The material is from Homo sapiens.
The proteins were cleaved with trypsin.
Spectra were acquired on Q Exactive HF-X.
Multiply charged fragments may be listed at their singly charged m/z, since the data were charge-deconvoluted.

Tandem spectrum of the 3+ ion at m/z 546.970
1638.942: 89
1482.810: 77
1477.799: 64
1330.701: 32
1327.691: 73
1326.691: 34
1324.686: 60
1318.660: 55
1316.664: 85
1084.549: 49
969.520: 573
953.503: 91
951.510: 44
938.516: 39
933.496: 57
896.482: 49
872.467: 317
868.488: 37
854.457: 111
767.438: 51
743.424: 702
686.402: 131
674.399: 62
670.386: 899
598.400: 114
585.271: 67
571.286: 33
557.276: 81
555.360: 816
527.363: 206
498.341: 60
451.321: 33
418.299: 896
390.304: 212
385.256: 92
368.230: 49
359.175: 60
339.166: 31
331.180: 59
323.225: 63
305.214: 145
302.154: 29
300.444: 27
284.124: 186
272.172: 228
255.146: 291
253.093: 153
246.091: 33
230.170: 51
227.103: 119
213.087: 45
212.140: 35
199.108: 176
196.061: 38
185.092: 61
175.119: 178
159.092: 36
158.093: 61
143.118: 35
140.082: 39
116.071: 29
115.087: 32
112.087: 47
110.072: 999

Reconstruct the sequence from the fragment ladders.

Charge 3+ and m/z 546.970 put the neutral mass of the precursor at 1637.888 Da.

Beginning at water plus a proton (19.018), read the y ions from the C-terminus:
y1 175.119: +156.101 = R
y2 272.172: +97.053 = P
y3 385.256: +113.084 = L/I
y4 498.341: +113.085 = L/I
y6 686.402: +188.061 = maybe G + M, or S + T; order not shown
y7 743.424: +57.022 = G
y8 872.467: +129.043 = E
y9 969.520: +97.053 = P
Whole peptide (MH+) minus the last y ion: 669.38 = residues not identified by this step

Stepping through the b ions from the N-terminus, beginning from a proton (1.007):
b1 418.299: +417.292 = L/I with the terminal +304.21
b2 555.360: +137.061 = H
b3 670.386: +115.026 = D
b4 767.438: +97.052 = P
b5 896.482: +129.044 = E
b6 953.503: +57.021 = G
b7 1084.549: +131.046 = M

b 1084.549 plus y 498.341 differs from the neutral mass plus two protons by 57.01 = G

Record: peptide [+304.2071]-LHDPEGMGIIPR, matched; mass 1637.888 Da, calculated. The steps do not tell L from I, so the letters chosen there are not shown by the ladders.

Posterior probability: 99%
Assignments:
y1: 175.119
y2: 272.172
y3: 385.256
y4: 498.341
y6: 686.402
y7: 743.424
y8: 872.467
y9: 969.520
b1: 418.299
b2: 555.360
b3: 670.386
b4: 767.438
b5: 896.482
b6: 953.503
b7: 1084.549
b8 2+: 571.286
y1-NH3: 158.093
y2-NH3: 255.146
y3-NH3: 368.230
y8-H2O: 854.457
y9-H2O: 951.510
a1: 390.304
a2: 527.363
a5: 868.488
int DP-CO: 185.092
int PE-CO: 199.108
int DP: 213.087
int PE: 227.103
int GMG: 246.091
int HD: 253.093
int PEG: 284.124
int MGI: 302.154
int GMGI: 359.175
int PEGMGI: 585.271
H immonium: 110.072
R-NH3 immonium: 112.087
tag ion: 305.214